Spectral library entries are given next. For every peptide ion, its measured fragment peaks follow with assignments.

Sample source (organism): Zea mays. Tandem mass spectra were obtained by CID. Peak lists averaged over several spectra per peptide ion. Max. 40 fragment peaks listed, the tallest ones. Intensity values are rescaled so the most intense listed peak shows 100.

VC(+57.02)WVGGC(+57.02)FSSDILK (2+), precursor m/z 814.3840
peak 232.1074 6 a2+,
peak 243.0759 5,
peak 258.1554 6,
peak 260.1012 32 b2+,
peak 347.1092 10 internal-C(+57.02)W,
peak 355.1704 16,
peak 446.1779 57 b3+,
peak 517.2504 15 a4+,
peak 545.2458 26 b4+,
peak 575.3294 8 y5+,
peak 602.2649 8 b5+,
peak 659.8527 6,
peak 662.3629 13 y6+,
peak 676.3145 9 y12-NH3++,
peak 684.8247 24 y12++,
peak 705.3856 13,
peak 708.8850 11,
peak 764.8369 19 y13++,
peak 805.3694 5 p-H2O++,
peak 809.4284 15 y7+,
peak 875.4879 16,
peak 946.5258 9,
peak 969.4598 14 y8+,
peak 1026.4792 24 y9+,
peak 1033.5542 7,
peak 1083.4998 100 y10+,
peak 1090.5782 17,
peak 1182.5681 36 y11+,
peak 1218.6395 21,
peak 1368.6461 17 y12+
Confidence: 99%